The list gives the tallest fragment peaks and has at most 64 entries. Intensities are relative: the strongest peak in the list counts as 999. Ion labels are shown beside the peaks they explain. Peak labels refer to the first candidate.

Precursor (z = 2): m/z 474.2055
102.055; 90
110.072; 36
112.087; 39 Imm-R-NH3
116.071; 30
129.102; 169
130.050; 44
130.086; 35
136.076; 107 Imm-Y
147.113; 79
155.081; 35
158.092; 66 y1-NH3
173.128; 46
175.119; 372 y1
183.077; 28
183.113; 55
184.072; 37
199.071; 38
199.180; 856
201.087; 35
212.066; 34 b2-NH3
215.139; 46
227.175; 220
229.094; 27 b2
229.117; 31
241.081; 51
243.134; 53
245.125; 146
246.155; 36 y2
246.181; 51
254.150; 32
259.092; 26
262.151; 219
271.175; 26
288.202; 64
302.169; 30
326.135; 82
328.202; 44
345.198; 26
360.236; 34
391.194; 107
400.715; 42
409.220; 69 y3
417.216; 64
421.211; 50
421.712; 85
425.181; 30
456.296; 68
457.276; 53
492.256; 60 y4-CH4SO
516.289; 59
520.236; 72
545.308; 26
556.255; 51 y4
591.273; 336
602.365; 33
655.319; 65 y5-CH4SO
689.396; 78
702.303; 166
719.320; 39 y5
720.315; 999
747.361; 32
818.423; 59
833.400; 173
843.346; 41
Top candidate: NNYM(+15.99)YAR
Confidence: almost certain
Could also be: none found
Modifications: oxidation on M4
Molecular formula: C40H58N12O13S
Matched intensity: 15%
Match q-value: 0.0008
Stretches of unproven order: none
Probably co-isolated: IIEAEESR, 2+, precursor 473.75. Ions: b2 227.18, y2 262.15, y3 391.19, y4 520.24, y5 591.27, y6 720.32, y7 833.40

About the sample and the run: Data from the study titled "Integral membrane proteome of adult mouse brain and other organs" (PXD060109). Origin (species): Mus musculus. Experimental condition: genotype: wild type; material: forebrain; extract: integral membrane fraction (carbonate-extracted); time: adult. Proteolytic enzyme: trypsin.